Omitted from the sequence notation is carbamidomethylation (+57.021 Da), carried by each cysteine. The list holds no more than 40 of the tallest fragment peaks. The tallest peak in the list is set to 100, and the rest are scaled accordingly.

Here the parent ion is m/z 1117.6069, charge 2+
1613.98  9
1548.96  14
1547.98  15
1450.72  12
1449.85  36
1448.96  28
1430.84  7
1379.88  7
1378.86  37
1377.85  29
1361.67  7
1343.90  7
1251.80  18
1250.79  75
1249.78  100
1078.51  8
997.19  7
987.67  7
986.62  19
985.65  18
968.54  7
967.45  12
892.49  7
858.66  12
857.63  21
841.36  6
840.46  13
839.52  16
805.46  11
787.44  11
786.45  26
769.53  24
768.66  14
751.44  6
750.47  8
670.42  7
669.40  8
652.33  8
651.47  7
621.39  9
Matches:
1. TNVVTTAVAQPFLSALGATSASK (90%)
Modified residues: none | Molecular formula: C98H164N26O33 | Calculated mass: 2233.1954 Da | Error: +1.7 ppm | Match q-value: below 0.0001 | Order taken from the database: T1-A7, P11-L13, A15-L16, G17-K23
Labelled peaks: y7 621.39, b7-H2O 669.40, b8-H2O 768.66, b8-NH3 769.53, b8 786.45, b8 13C 787.44, y9 805.46, b9-H2O 839.52, b9 857.63, b9 13C 858.66, y10 892.49, b10 985.65, y13 1249.78, y13 13C 1250.79, y14 1377.85, y15-H2O 1430.84, y15 1448.96, y16 1547.98, y16 13C 1548.96, b16 1613.98

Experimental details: Organism of origin: Cutibacterium granulosum DSM 20700. The sample was digested using trypsin. Precursors were fragmented using CID; instrument: Orbitrap Fusion Lumos. Fragment masses are of low resolution, good to about 0.5 m/z.